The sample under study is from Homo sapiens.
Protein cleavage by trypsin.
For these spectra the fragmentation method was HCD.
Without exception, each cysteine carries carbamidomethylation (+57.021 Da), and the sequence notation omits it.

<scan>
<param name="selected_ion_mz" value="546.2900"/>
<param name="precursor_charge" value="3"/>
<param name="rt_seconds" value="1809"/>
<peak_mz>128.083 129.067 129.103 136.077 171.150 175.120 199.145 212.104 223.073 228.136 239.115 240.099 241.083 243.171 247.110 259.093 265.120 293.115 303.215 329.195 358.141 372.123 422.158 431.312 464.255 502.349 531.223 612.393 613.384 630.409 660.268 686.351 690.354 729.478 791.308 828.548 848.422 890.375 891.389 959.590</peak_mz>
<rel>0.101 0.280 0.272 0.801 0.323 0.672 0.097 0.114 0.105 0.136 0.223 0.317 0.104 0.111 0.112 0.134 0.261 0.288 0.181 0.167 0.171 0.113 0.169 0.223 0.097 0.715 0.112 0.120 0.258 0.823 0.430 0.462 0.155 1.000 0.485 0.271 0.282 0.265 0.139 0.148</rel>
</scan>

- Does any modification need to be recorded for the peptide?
  Negative.

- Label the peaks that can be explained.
  175.12 → y1
303.22 → y2
431.31 → y3
502.35 → y4
630.41 → y5
729.48 → y6
828.55 → y7
959.59 → y8
613.38 → y5-NH3
239.12 → b2-H2O
240.10 → b2-NH3
531.22 → b4-H2O
660.27 → b5-H2O
791.31 → b6-H2O
890.38 → b7-H2O
171.15 → internal VV-CO
199.15 → internal VV
228.14 → internal VQ
241.08 → internal EE-H2O
259.09 → internal EE
265.12 → internal YE-CO
293.12 → internal YE
422.16 → internal YEE
136.08 → imm Y

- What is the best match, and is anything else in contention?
  1) QQYEEMVVQAKKR: near certain

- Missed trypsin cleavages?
  Yes, 2; the enzyme did not cut after K11 and K12.

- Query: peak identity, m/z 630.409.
  At m/z 630.409 the ion is y5, which denotes the last 5 residues (QAKKR), charge 1+.

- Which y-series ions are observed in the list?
  y1, y2, y3, y4, y5, y6, y7 and y8.